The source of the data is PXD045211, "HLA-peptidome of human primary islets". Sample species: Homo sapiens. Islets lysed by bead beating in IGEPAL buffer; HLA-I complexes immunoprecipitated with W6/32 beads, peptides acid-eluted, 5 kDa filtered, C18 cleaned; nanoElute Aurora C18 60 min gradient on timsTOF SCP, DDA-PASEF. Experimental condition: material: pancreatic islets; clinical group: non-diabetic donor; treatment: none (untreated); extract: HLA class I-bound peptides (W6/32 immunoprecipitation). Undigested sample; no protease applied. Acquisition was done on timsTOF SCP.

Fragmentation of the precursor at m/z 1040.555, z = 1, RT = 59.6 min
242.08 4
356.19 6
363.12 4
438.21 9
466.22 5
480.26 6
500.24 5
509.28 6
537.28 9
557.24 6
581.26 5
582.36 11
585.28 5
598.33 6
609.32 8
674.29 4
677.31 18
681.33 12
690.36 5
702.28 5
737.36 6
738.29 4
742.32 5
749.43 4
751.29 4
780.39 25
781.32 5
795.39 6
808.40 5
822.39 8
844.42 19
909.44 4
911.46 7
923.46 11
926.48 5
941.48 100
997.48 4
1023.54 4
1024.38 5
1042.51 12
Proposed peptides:
  VPPWGSGVEL (0.99)
PTMs: none
Explained intensity: 53%
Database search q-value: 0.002
From protein: PH and SEC7 domain-containing protein 4 (PSD4, Q8NDX1)
Taxon: Homo sapiens
Measured neutral mass: 1039.548 Da
Residues whose order the peaks leave open: P3-W4, S6-G7
Identified fragments:
242.08 4 none
356.19 6 none
363.12 4 none
438.21 9 internal PPWG
466.22 5 none
480.26 6 b4
500.24 5 none
509.28 6 a5
537.28 9 b5
557.24 6 none
581.26 5 none
582.36 11 none
585.28 5 none
598.33 6 none
609.32 8 none
674.29 4 none
677.31 18 none
681.33 12 b7
690.36 5 none
702.28 5 none
737.36 6 none
738.29 4 none
742.32 5 none
749.43 4 none
751.29 4 none
780.39 25 b8
781.32 5 none
795.39 6 none
808.40 5 none
822.39 8 none
844.42 19 y8
909.44 4 b9
911.46 7 none
923.46 11 y9-H2O
926.48 5 none
941.48 100 y9
997.48 4 none
1023.54 4 parent-NH3
1024.38 5 none
1042.51 12 none